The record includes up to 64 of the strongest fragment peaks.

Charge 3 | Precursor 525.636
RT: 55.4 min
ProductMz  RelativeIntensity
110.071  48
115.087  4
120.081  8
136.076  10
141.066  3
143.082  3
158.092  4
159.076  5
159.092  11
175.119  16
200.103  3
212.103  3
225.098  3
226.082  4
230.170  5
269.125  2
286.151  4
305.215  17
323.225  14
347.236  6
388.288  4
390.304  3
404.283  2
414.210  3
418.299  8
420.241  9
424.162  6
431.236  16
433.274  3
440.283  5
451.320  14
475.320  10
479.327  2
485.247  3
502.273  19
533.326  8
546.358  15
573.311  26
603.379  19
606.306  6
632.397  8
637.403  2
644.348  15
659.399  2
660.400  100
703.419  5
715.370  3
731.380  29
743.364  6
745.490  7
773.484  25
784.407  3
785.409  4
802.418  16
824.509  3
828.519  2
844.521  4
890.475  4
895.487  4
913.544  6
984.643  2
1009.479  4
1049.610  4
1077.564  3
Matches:
1. (tmtpro)-LGAGGLASAAAGAQR: near certain
Calculated mass: 1573.8861 Da
Bonds covered: 12 of 14
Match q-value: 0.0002
Source protein: Proline-rich transmembrane protein 1 (Prrt1, Q6MG82)
Protein's organism: Rattus norvegicus
Order taken from the database: G12-Q14
Assigned peaks:
mz,ion
660.40,b5
731.38,y8
573.31,y6
773.48,b6
502.27,y5
603.38,b4
305.22,tag ion
431.24,y4
802.42,y9
175.12,y1
644.35,y7
546.36,b3
475.32,b2
418.30,b1
745.49,a6
913.54,b8-H2O
159.08,internal AS
115.09,internal AA-CO
286.15,y2-NH3
158.09,y1-NH3
844.52,b7
390.30,a1
143.08,internal AA
200.10,internal AQ
414.21,y4-NH3
784.41,y9-H2O
485.25,y5-NH3
141.07,internal AS-H2O

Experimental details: organism=Rattus norvegicus. Sample details: material: hippocampus; time: young adult (8 weeks old at start); tmt mix: ethanol gavage and water gavage rats; fraction: 11. Digestion was done with trypsin. Instrument = Q Exactive HF.